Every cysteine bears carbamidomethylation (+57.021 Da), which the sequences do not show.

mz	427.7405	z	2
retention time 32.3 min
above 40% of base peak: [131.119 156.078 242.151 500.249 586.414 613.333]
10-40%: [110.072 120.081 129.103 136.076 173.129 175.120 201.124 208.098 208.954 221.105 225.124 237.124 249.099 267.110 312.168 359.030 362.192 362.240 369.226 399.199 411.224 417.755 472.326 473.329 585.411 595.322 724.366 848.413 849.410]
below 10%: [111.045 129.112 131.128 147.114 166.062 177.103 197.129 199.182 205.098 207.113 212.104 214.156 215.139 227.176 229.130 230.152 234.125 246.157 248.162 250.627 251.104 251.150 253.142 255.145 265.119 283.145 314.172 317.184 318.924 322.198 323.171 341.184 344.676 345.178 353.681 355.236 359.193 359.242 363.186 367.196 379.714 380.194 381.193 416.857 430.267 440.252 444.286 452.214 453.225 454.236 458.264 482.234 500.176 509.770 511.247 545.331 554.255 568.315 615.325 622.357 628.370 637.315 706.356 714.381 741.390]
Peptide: LQLTSGVH - 99%
Modified residues: none | Molecular formula: C37H63N11O12 | Calculated mass: 853.4658 Da | Backbone bonds with an ion: 7 of 7 | Source protein: Interferon-inducible protein AIM2 (AIM2, O14862) | Residues: 324-331 | Residues whose order the peaks leave open: none
Peaks accounted for: 613.333: y6 | 242.151: b2 | 156.078: y1 | 500.249: y5 | 724.366: y7-NH3 | 225.124: b2-NH3 | 362.192: y7-H2O 2+ | 110.072: imm H | 399.199: y4 | 595.322: y6-H2O | 312.168: y3 | 255.145: y2 | 214.156: a2 | 741.390: y7 | 197.129: int(LT-H2O) | 381.193: y4-H2O | 359.193: int(LTSG) | 345.178: int(TSGV) | 482.234: y5-H2O | 355.236: b3 | 250.627: y5 2+ | 215.139: int(LT)

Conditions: Source organism: Homo sapiens. Frag. method: HCD.